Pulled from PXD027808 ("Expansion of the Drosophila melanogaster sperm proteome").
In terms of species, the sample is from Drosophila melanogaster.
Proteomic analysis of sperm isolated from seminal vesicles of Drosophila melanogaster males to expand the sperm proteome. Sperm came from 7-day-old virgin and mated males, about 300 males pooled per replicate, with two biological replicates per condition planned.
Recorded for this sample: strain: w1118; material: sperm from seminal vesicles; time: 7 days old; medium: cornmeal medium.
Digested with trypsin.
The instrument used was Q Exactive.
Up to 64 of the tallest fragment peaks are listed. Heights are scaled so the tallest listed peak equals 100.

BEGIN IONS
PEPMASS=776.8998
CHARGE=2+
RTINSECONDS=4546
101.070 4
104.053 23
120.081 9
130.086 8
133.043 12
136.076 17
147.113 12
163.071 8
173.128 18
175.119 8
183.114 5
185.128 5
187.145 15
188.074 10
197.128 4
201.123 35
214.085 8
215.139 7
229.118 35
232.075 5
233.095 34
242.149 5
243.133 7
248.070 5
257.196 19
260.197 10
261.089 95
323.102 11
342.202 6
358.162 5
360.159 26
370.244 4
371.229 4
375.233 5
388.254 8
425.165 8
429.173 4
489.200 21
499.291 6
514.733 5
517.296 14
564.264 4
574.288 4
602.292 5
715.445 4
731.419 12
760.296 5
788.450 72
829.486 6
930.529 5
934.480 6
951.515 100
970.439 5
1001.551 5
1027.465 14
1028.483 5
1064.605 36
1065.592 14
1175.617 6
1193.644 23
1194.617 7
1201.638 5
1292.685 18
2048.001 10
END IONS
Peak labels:
m/z 147.113: y1+ +K
m/z 260.197: y2+ +L
m/z 388.254: y3+ +Q
m/z 517.296: y4+ +E
m/z 731.419: y6+ +TL
m/z 788.450: y7+ +G
m/z 951.515: y8+ +Y
m/z 1064.605: y9+ +L
m/z 1193.644: y10+ +E
m/z 261.089: b2+ +ME
m/z 360.159: b3+ +V
m/z 489.200: b4+ +E
m/z 602.292: b5+ +L
m/z 130.086: y1-NH3+
m/z 370.244: y3-H2O+
m/z 371.229: y3-NH3+
m/z 499.291: y4-H2O+
m/z 934.480: y8-NH3+
m/z 1175.617: y10-H2O+
m/z 233.095: a2+
m/z 574.288: a5+
m/z 187.145: internal TL-CO
m/z 197.128: internal TL-H2O
m/z 201.123: internal EV-CO
m/z 215.139: internal TL
m/z 229.118: internal EV
m/z 242.149: internal QL
m/z 243.133: internal EL
m/z 342.202: internal VEL
m/z 358.162: internal EVE
m/z 101.070: imm Q
m/z 104.053: imm M
m/z 136.076: imm Y
Call: MEVELYGTLEQLK
Certainty: 0.99
Molecular formula: C69H113N15O23S | Calculated monoisotopic mass: 1551.7854 Da | Precursor mass error: -0.3 ppm | Bonds covered: 10 of 12 | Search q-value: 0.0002 | Protein match: Dynein-1, subspecies f (Dhc98D, Q9VAV5) | Precursor neutral mass: 1551.785 Da | Residues whose order the peaks leave open: M1-E2, T8-L9
Probably co-isolated: REDPM(ox)DPLGVEAATNQIVSLR (3+), giving y1+ 175.119, y3+ 375.233, y6+ 715.445, b6+ 760.296, y7+ 829.486